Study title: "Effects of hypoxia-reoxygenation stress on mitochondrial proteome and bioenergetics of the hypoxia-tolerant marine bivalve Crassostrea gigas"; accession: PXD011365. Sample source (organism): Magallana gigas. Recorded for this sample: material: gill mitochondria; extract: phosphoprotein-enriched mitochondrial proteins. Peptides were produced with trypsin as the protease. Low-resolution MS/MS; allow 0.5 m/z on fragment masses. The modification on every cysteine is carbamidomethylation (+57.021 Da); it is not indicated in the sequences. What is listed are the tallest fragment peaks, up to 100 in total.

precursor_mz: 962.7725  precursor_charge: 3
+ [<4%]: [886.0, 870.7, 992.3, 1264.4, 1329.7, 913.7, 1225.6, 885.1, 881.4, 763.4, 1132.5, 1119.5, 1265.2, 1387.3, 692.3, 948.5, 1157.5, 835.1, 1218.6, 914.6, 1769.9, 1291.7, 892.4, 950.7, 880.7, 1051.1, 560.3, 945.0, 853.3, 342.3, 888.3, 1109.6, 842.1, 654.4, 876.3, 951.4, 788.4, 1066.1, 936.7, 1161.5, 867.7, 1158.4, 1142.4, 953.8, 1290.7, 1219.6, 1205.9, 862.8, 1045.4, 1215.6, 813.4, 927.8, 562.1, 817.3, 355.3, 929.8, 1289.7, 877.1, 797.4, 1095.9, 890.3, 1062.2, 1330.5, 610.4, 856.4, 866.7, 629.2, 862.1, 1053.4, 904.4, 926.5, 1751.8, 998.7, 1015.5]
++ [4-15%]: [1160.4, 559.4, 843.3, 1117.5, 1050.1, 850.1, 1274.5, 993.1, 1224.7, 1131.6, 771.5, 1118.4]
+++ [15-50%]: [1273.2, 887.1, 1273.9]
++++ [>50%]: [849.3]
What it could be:
#1 LDLPEGYDGWQAHDATPQEASEGIMR 99%
PTMs: none
Calculated mass: 2885.2926 Da
Mass error: +1.1 ppm
Share of listed intensity explained: 67%
Backbone bonds with an ion: 15 of 25
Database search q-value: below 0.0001
Observed mass: 2885.296 Da
Ion assignments:
559.4 → y10++
692.3 → y6+
763.4 → y7+
771.5 → y14++
835.1 → b15++
843.3 → y23-H2O+++
849.3 → y23+++
870.7 → y16++
887.1 → y24+++
992.3 → y18++
1050.1 → y19++
1117.5 → y10+
1118.4 → y10+ 13C
1131.6 → y20++
1160.4 → y21++
1218.6 → y11+
1219.6 → y11+ 13C
1224.7 → y22++
1273.2 → y23++
1274.5 → b11+
1329.7 → y24++
1387.3 → y25++